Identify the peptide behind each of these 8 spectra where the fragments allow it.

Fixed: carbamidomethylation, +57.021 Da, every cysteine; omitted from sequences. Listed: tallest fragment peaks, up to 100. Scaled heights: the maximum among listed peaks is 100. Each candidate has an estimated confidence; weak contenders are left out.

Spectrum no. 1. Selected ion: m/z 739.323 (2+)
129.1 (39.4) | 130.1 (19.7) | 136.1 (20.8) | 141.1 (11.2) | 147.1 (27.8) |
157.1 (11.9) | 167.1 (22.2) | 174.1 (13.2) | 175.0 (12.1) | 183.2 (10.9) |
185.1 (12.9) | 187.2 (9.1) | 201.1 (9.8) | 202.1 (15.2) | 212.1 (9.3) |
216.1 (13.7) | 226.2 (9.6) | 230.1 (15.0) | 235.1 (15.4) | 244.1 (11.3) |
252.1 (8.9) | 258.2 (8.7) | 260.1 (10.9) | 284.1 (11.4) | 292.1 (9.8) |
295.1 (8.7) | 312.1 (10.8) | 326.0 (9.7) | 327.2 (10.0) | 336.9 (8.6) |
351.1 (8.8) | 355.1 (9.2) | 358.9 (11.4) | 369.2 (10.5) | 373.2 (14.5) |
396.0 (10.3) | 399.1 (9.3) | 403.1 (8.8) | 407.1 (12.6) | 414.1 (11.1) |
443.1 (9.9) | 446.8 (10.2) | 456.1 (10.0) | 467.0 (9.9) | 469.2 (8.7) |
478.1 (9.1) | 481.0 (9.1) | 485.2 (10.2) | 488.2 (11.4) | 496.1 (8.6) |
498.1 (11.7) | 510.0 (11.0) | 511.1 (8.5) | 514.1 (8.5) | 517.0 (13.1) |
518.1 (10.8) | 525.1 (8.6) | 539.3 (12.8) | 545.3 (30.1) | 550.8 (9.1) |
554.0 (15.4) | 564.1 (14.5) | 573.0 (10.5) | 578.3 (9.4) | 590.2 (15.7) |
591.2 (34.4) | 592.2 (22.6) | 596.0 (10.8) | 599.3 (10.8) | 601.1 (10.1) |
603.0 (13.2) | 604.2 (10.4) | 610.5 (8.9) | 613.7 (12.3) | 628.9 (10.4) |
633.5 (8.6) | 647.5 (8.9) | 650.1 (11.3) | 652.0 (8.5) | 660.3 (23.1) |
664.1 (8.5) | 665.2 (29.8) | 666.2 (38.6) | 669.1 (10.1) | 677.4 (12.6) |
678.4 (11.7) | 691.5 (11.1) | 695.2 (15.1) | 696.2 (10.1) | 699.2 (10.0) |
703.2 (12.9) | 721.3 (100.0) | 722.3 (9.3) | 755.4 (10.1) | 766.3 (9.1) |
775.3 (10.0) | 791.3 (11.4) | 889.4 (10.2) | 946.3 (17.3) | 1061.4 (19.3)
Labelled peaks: 147.1 y1; 260.1 y2; 373.2 y3; 488.2 y4; 545.3 y5; 660.3 y6; 775.3 y7; 889.4 y8; 1061.4 y10; 202.1 b2; 703.2 b7; 129.1 y1-H2O; 399.1 b4-H2O; 514.1 b5-H2O; 174.1 a2
Possible identities:
  NSNTDGNDN[+0.9840]GDLIK (confident, 99%)
Modified residues: deamidation on N9; Cleavages seen: 10 of 13; Neutral mass: 1476.631 Da; Order taken from the database: N1-S2, N3-T4, D5-G6

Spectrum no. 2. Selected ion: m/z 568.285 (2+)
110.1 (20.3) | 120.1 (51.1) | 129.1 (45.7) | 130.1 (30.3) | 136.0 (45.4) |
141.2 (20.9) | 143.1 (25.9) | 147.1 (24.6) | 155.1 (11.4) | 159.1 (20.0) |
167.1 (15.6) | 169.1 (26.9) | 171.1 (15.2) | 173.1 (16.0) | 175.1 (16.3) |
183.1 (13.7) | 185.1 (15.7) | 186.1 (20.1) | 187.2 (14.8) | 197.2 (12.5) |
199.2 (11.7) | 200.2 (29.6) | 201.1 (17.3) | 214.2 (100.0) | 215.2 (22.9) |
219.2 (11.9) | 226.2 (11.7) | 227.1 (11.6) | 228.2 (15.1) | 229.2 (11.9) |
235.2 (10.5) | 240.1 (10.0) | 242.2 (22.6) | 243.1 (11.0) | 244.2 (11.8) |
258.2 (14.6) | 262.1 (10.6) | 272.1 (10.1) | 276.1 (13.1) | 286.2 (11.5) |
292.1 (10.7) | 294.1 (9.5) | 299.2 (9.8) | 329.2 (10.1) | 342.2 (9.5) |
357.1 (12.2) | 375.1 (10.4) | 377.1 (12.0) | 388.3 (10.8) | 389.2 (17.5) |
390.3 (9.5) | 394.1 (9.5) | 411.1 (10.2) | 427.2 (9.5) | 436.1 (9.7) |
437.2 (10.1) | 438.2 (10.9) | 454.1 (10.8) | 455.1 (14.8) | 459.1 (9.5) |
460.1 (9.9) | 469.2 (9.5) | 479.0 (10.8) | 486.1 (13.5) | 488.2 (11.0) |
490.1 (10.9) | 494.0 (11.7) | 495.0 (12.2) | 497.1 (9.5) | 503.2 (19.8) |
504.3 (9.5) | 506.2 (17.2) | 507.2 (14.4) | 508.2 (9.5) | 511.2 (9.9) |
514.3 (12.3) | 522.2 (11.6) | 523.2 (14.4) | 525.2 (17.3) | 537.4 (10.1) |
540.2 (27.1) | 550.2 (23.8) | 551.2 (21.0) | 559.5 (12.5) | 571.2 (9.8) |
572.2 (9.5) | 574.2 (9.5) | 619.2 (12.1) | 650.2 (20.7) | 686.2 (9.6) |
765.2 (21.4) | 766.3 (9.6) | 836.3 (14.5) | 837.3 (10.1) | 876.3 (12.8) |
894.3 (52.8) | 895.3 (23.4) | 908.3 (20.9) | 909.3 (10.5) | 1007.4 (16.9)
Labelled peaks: 147.1 y1; 276.1 y2; 389.2 y3; 503.2 y4; 650.2 y5; 765.2 y6; 894.3 y7; 1007.4 y8; 242.2 b2; 486.1 b4; 129.1 y1-H2O; 469.2 b4-NH3; 214.2 a2; 559.5 parent-H2O++; 120.1 immonium F; 766.3 y6 isotope; 895.3 y7 isotope
Possible identities:
  QIQ[+0.9840]N[+0.9840]FNLEK (fairly confident, 90%)
  Q[+0.9840]IQN[+0.9840]FNLEK (doubtful, 5%)
Modified residues: deamidation on Q3 and deamidation on N4; Cleavages seen: 8 of 8; Neutral mass: 1134.555 Da; Order taken from the database: none

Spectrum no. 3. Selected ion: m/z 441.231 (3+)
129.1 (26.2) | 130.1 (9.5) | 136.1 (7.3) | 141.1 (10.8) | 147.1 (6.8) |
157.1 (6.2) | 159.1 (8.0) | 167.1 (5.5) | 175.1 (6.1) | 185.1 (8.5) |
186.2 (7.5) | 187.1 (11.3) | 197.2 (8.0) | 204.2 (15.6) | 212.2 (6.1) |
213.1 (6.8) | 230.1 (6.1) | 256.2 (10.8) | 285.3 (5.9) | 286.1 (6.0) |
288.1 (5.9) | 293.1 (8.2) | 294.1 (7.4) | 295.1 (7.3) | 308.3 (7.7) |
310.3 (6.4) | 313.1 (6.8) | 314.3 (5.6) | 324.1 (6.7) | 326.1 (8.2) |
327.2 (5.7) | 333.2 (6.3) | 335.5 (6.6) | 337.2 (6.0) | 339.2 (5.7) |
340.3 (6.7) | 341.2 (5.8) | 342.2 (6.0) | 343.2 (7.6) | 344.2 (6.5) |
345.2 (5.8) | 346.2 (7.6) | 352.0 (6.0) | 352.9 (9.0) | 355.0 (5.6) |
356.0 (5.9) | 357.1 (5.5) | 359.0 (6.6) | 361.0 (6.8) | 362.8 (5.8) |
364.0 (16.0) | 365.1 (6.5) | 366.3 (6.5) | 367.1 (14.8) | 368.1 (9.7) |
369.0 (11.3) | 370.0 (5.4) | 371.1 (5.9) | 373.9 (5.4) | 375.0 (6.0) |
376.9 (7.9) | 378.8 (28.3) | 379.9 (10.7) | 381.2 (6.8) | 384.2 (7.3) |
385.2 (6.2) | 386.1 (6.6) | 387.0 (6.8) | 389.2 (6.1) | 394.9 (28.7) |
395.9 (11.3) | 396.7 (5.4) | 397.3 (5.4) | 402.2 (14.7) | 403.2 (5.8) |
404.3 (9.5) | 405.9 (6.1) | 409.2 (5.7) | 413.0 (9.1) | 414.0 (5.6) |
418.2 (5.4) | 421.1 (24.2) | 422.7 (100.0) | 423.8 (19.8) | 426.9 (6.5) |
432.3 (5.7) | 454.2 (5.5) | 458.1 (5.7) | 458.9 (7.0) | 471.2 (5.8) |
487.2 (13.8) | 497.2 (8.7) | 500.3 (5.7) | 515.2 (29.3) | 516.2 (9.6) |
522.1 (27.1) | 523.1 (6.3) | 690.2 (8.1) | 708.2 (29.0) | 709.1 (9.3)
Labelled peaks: 204.2 y2; 364.0 y3; 421.1 y4; 522.1 y5; 326.1 y6++; 708.2 y7; 404.3 y8++; 230.1 b2; 402.2 b4; 515.2 b5; 497.2 b5-H2O; 487.2 a5 or y10-H2O++; 516.2 b5 isotope; 523.1 y5 isotope; 709.1 y7 isotope
Possible identities:
  KTTAIVGETGCGK (confident, 99%)
Modified residues: only the fixed ones; Cleavages seen: 9 of 12; Neutral mass: 1320.671 Da; Order taken from the database: K1-T2, T3-A4, G12-K13

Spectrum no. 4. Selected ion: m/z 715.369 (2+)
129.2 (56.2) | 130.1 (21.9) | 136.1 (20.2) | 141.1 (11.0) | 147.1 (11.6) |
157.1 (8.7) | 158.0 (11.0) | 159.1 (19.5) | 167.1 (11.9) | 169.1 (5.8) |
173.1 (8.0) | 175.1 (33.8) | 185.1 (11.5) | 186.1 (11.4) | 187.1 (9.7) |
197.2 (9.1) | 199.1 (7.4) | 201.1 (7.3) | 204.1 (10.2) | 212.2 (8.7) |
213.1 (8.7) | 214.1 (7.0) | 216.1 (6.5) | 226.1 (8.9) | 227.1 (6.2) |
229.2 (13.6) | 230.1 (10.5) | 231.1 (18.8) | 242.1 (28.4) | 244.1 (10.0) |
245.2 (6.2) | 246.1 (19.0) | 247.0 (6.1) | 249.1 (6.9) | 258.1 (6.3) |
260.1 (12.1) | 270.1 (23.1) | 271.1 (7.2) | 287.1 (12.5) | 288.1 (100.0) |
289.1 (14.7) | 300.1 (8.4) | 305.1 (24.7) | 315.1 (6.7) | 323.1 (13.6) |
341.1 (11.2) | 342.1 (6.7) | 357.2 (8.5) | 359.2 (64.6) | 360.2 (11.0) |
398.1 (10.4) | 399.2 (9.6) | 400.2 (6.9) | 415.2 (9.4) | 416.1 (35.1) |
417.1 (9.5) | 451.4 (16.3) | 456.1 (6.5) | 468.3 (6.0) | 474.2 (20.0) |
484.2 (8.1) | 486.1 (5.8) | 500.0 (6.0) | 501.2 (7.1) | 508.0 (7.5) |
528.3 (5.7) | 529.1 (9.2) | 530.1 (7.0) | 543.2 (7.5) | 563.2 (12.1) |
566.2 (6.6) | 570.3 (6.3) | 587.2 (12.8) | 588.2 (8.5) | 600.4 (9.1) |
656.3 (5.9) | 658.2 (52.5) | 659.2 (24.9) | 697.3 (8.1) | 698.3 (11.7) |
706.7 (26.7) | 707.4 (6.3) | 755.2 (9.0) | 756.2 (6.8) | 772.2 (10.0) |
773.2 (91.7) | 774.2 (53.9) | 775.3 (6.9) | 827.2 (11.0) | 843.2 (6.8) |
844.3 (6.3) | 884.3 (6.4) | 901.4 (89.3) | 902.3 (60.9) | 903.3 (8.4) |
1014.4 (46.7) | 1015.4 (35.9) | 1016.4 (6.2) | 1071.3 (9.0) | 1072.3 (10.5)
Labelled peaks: 175.1 y1; 658.2 y5; 901.4 y7; 451.4 y7++; 244.1 b2; 359.2 b3; 416.1 b4; 529.1 b5; 772.2 b7; 157.1 y1-H2O; 158.0 y1-NH3; 226.1 b2-H2O; 341.1 b3-H2O; 755.2 b7-NH3; 216.1 a2; 501.2 a5; 398.1 b4-H2O or y3-H2O; 1014.4 y8 or b9; 360.2 b3 isotope; 417.1 b4 isotope; 659.2 y5 isotope; 902.3 y7 isotope
Possible identities:
  ENDGLNQ[+0.9840]Q[+0.9840]IIKR (leaning, 80%)
  ENDGLN[+0.9840]QQ[+0.9840]IIKR (doubtful, 10%)
Neutral mass: 1428.723 Da

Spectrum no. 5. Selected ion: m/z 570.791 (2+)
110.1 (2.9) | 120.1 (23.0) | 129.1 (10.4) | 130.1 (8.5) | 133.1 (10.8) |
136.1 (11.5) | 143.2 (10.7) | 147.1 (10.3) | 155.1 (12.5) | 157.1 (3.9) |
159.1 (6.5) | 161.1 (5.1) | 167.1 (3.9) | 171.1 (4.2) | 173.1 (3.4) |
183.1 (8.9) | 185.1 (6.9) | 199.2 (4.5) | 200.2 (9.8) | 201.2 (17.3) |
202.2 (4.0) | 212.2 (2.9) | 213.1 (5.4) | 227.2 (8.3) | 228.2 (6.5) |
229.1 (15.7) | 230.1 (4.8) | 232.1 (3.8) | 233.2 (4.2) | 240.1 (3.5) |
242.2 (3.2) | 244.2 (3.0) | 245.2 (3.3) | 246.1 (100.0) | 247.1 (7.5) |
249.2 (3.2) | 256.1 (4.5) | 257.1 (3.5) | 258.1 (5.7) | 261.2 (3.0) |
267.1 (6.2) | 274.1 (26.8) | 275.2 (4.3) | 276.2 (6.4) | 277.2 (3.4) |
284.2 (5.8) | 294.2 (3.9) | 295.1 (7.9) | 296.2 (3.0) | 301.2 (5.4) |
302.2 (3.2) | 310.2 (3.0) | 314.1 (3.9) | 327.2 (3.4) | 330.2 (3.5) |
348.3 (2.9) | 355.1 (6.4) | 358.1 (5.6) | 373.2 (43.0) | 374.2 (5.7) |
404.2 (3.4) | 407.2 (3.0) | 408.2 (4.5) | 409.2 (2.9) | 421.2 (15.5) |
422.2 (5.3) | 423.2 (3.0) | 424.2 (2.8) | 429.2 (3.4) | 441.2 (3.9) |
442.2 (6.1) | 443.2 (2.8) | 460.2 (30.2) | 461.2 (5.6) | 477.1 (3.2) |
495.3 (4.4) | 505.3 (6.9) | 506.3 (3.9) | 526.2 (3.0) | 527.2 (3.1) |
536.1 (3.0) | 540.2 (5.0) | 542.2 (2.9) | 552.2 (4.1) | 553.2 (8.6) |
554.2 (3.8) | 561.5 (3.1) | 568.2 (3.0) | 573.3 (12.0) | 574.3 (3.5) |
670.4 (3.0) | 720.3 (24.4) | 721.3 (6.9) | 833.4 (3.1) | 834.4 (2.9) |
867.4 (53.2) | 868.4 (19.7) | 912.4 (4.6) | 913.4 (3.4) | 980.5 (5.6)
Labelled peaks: 147.1 y1; 276.2 y2; 373.2 y3; 460.2 y4; 573.3 y5; 720.3 y6; 867.4 y7; 980.5 y8; 274.1 b2; 421.2 b3; 568.2 b4; 129.1 y1-H2O; 258.1 y2-H2O; 355.1 y3-H2O; 442.2 y4-H2O; 256.1 b2-H2O; 133.1 a1; 246.1 a2; 120.1 immonium F; 374.2 y3 isotope; 422.2 b3 isotope; 461.2 y4 isotope; 574.3 y5 isotope; 721.3 y6 isotope; 868.4 y7 isotope
Possible identities:
  CLFFISPEK (confident, 99%)
Modified residues: only the fixed ones; Cleavages seen: 8 of 8; Neutral mass: 1139.567 Da; Order taken from the database: none

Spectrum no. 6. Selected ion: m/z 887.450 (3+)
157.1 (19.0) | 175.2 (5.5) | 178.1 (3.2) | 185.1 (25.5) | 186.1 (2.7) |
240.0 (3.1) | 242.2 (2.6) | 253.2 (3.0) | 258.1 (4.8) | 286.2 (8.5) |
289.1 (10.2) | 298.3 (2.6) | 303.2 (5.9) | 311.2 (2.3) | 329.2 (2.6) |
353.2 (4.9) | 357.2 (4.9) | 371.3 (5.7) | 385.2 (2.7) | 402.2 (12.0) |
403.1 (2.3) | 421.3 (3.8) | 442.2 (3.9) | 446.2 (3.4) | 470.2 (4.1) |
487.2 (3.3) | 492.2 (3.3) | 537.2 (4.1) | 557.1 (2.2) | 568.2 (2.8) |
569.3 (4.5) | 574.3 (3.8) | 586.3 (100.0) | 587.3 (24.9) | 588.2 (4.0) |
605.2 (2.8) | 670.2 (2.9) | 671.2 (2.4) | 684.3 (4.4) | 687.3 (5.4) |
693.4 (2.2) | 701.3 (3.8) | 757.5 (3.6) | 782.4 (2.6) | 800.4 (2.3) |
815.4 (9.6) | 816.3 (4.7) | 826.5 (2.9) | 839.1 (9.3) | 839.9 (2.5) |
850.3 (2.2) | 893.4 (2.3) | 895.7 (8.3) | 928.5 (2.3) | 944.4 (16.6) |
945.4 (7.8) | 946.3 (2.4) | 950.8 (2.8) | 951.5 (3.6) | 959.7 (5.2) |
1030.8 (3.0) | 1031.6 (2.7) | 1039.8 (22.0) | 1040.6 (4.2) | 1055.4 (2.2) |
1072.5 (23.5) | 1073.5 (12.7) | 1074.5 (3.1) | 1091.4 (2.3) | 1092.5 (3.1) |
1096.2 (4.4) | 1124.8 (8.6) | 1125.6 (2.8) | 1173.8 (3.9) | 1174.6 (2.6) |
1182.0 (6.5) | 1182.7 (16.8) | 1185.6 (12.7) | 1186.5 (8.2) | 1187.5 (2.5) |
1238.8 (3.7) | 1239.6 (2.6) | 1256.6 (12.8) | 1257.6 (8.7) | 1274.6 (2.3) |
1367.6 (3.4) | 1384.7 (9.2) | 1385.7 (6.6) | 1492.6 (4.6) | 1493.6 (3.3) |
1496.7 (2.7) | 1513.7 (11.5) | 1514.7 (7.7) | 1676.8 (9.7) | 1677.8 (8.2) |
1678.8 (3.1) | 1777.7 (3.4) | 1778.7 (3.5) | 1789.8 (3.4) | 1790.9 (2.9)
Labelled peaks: 175.2 y1; 303.2 y2; 402.2 y3; 586.3 y5; 701.3 y6; 815.4 y7; 944.4 y8; 1072.5 y9; 1185.6 y10; 1256.6 y11; 1384.7 y12; 1513.7 y13; 757.5 y13++; 1676.8 y14; 839.1 y14++; 1789.8 y15; 895.7 y15++; 959.7 y16++; 1039.8 y17++; 1096.2 y18++; 1124.8 y19++; 1182.0 y20++; 185.1 b2; 298.3 b3; 470.2 b5; 286.2 y2-NH3; 568.2 y5-H2O; 569.3 y5-NH3; 1055.4 y9-NH3; 1367.6 y12-NH3; 1496.7 y13-NH3; 442.2 a5; 157.1 a2 or y1-H2O; 403.1 y3 isotope; 587.3 y5 isotope; 816.3 y7 isotope; 945.4 y8 isotope; 1073.5 y9 isotope; 1186.5 y10 isotope; 1257.6 y11 isotope; 1385.7 y12 isotope; 1514.7 y13 isotope; 1677.8 y14 isotope; 1790.9 y15 isotope
Possible identities:
  LALN[+0.9840]GICQLYEQAIKENDPSVQR (fairly confident, 90%)
Modified residues: deamidation on N4; Cleavages seen: 20 of 22; Neutral mass: 2659.328 Da; Order taken from the database: L1-A2, P19-S20

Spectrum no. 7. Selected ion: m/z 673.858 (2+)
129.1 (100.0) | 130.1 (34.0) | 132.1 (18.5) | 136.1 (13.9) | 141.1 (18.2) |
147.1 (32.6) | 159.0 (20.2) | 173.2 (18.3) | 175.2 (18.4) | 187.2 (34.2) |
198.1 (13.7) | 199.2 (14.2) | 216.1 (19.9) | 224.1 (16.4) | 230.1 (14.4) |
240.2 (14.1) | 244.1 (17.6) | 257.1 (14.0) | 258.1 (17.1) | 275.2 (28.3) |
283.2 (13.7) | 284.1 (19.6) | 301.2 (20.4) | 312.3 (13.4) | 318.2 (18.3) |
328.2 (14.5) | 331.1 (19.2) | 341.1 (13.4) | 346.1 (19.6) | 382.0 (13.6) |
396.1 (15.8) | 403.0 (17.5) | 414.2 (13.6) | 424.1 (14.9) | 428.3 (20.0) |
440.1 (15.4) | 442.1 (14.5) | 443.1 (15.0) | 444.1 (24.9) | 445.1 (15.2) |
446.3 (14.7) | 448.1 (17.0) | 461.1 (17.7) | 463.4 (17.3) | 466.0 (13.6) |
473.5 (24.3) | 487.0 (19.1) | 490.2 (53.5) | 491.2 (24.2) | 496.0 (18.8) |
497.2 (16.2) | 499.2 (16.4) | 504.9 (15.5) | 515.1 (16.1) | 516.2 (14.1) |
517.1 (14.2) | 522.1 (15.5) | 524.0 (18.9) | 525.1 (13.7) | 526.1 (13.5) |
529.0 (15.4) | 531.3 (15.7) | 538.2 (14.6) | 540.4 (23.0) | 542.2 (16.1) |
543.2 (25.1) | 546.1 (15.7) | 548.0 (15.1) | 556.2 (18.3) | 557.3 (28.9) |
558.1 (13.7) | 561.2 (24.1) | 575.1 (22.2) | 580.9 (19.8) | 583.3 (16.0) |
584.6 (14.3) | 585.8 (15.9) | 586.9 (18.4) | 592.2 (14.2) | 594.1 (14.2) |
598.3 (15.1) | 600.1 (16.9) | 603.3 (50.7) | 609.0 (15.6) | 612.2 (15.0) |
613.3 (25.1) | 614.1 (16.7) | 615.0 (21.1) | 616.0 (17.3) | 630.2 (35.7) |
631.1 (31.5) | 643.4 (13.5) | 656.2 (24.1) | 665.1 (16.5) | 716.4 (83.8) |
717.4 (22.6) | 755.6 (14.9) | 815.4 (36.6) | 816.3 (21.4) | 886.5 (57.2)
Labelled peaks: 147.1 y1; 275.2 y2; 490.2 y4; 603.3 y5; 716.4 y6; 815.4 y7; 886.5 y8; 187.2 b2; 301.2 b3; 461.1 b4; 129.1 y1-H2O; 257.1 y2-H2O; 443.1 b4-H2O; 444.1 b4-NH3; 515.1 b5-NH3; 159.0 a2; 717.4 y6 isotope; 816.3 y7 isotope
Possible identities:
  GENCAVIISQKK (confident, 99%)
Modified residues: only the fixed ones; Cleavages seen: 9 of 11; Neutral mass: 1345.701 Da; Order taken from the database: G1-E2, S9-Q10

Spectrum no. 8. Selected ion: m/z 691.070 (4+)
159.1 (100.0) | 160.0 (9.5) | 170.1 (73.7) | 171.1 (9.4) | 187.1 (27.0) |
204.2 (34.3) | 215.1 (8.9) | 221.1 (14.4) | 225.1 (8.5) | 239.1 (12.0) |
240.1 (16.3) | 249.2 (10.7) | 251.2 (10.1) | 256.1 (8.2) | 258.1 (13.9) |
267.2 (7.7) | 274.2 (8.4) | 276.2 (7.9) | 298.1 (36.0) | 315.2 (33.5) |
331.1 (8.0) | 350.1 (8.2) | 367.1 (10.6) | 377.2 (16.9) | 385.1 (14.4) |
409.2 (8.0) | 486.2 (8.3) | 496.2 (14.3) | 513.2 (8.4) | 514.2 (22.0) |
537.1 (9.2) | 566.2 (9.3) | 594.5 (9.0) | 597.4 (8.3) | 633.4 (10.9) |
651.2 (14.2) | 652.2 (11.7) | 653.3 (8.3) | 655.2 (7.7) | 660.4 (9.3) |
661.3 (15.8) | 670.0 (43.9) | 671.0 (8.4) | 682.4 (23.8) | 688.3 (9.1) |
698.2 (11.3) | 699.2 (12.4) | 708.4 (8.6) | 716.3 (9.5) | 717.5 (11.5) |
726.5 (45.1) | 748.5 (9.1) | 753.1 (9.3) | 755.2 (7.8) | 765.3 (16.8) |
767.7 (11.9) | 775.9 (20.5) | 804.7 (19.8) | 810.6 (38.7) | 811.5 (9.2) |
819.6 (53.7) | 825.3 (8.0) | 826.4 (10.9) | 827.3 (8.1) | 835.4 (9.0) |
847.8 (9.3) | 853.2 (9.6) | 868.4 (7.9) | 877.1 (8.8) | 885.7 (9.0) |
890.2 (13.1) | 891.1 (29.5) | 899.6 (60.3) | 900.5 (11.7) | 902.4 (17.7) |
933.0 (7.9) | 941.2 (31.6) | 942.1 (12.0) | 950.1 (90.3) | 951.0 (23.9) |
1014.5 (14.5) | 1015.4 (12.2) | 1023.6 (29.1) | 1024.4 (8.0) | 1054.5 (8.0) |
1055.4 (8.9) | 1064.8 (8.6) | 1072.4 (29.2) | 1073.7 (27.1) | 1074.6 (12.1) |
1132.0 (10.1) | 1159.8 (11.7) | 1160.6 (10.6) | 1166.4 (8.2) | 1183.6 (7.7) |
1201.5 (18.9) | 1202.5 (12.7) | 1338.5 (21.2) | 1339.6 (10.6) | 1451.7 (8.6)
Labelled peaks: 276.2 y2; 377.2 y3; 514.2 y4; 651.2 y5; 765.3 y6; 902.4 y7; 1072.4 y9; 1201.5 y10; 1338.5 y11; 670.0 y11++; 1451.7 y12; 726.5 y12++; 775.9 y13++; 819.6 y14++; 899.6 y15++; 950.1 y16++; 1023.6 y17++; 1159.8 y20++; 315.2 b2; 496.2 y4-H2O; 1054.5 y9-H2O; 1055.4 y9-NH3; 1183.6 y10-H2O; 941.2 y16-H2O++; 298.1 b2-NH3; 688.3 a6; 258.1 y2-H2O or y4++; 716.3 b6 or y18+++; 810.6 y14-H2O++ or y21-H2O+++; 159.1 immonium W; 1202.5 y10 isotope; 1339.6 y11 isotope
Possible identities:
  WQQ[+0.9840]GNTFTCSVLHEGLHNHHTEK (tentative, 50%)
  WQQGN[+0.9840]TFTCSVLHEGLHNHHTEK (tentative, 50%)
Neutral mass: 2760.251 Da

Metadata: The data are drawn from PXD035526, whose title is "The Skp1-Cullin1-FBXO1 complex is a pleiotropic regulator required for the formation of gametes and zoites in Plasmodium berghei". The origin of the sample is Plasmodium berghei anka. MS2 resolution: low (0.5 m/z tolerance).